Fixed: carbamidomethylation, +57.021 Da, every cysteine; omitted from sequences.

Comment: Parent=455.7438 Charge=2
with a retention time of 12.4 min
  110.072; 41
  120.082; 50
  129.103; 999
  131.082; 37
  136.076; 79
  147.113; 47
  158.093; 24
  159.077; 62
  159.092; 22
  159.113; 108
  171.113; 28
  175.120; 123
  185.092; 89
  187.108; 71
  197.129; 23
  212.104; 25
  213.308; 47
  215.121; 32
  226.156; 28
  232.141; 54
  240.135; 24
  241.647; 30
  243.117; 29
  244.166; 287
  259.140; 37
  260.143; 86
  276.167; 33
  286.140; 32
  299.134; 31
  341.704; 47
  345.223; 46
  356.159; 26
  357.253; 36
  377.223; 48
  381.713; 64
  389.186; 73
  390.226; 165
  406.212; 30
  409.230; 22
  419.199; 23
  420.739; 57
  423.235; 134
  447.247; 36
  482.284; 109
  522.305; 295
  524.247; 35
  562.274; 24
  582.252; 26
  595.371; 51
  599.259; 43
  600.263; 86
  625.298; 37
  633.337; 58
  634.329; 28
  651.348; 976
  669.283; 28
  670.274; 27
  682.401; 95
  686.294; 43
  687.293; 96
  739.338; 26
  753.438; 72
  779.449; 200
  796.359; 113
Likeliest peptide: MKEVFTR - 99%
Calculated mass: 909.4742 Da; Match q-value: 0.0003; Source protein: creatine kinase (ckba, A0A8M6Z2B4); Position in protein: 247-253; Protein's organism: Danio rerio; Measured neutral mass: 909.473 Da; Order not shown by the fragments: none
Fragment annotation: {"y1": 175.12, "y2": 276.17, "y3": 423.24, "y4": 522.31, "y5": 651.35, "y6": 779.45, "y6(2+)": 390.23, "b2": 260.14, "b3": 389.19, "y1-17": 158.09, "y2-17": 259.14, "y3-17": 406.21, "y5-18": 633.34, "y6-17(2+)": 381.71, "b2-17": 243.12, "immonium F": 120.08}

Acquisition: The sample originates from Danio rerio. Sample conditions: material: gastrointestinal tract. Proteins were proteolysed with trypsin. The instrument was Q Exactive HF, and the fragmentation method was HCD.